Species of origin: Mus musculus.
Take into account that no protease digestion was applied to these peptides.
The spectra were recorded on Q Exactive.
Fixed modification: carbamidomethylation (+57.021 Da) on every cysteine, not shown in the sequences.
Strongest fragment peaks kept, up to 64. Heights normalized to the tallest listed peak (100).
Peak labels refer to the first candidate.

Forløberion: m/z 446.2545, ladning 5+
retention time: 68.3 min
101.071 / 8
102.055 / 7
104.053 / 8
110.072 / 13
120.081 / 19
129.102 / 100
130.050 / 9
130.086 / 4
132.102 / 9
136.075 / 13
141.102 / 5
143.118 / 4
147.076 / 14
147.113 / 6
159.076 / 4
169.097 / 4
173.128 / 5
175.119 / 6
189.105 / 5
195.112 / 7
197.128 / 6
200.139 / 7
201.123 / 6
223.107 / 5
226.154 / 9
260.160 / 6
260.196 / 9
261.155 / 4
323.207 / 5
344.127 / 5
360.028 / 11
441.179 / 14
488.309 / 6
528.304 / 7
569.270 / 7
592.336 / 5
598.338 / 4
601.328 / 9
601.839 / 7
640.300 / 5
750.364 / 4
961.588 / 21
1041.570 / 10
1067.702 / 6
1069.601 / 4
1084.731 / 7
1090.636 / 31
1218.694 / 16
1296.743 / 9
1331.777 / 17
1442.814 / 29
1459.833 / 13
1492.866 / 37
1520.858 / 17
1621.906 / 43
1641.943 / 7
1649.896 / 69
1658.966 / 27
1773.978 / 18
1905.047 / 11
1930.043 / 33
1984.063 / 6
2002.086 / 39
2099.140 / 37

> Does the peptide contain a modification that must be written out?
Nope.

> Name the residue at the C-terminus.
It is glutamine (Q).

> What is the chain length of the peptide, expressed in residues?
19 residues long.

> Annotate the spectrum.
- y1 +Q, 147.076
- y2 +I, 260.160
- y8, 961.588
- y9 +E, 1090.636
- y10 +Q, 1218.694
- y11 +I, 1331.777
- y12 +Q, 1459.833
- y14 +AK, 1658.966
- y15 +D, 1773.978
- y16 +M, 1905.047
- y17 +P, 2002.086
- y18 +P, 2099.140
- b2 +KP, 226.154
- b3 +P, 323.207
- b5 +MD, 569.270
- y1-NH3, 130.050
- y12-NH3, 1442.814
- y14-NH3, 1641.943
- y17-H2O, 1984.063
- internal-PP, 195.112
- internal-AK, 200.139
- internal-PMD, 344.127
- internal-PPMD, 441.179
- immonium Q, 101.071
- immonium E, 102.055
- immonium M, 104.053
- immonium F, 120.081

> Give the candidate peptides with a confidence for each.
KPPMDAKQIQEARKAFKIQ, 99%